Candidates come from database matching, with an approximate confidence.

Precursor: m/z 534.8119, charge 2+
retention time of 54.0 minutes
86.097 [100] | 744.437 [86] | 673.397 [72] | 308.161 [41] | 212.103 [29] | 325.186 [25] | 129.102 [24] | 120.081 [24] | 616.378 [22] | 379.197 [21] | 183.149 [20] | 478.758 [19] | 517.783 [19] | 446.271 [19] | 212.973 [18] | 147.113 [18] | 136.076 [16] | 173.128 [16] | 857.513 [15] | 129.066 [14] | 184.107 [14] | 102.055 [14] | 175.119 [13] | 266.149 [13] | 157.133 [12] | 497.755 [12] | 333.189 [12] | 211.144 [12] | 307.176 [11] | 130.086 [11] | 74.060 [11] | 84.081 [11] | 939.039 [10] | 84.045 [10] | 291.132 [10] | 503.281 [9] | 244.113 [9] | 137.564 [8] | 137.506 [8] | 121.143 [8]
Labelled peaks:
ion	m/z
imm(L/I)	86.097
y(8)	744.437
y(7)	673.397
b(3)-NH3	308.161
b(2)	212.103
b(3)	325.186
y(6)	616.378
b(4)-NH3	379.197
internal-PL-CO	183.149
y(4)	446.271
y(9)	857.513
internal-AG	129.066
a(2)	184.107
y(1)	175.119
y(3)	333.189
internal-PL	211.144
b(3)-H2O	307.176
imm(T)	74.060
Sequences that fit: {"NPLAGGLLTGR": 0.99}
Chemical formula: C46H81N15O14; Precursor error: +0.5 ppm; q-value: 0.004; Neutral mass: 1067.609 Da; Order not fixed by the main ion series: N1-P2, G6-L7, T9-G10

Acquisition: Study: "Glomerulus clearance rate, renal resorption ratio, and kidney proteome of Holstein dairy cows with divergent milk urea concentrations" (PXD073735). The sample was obtained from Bos taurus. Experimental condition: strain: German Holstein; material: kidney cortex and medulla; medium: total mixed ration, 15% crude protein. Digested with trypsin. Instrument = Q Exactive HF.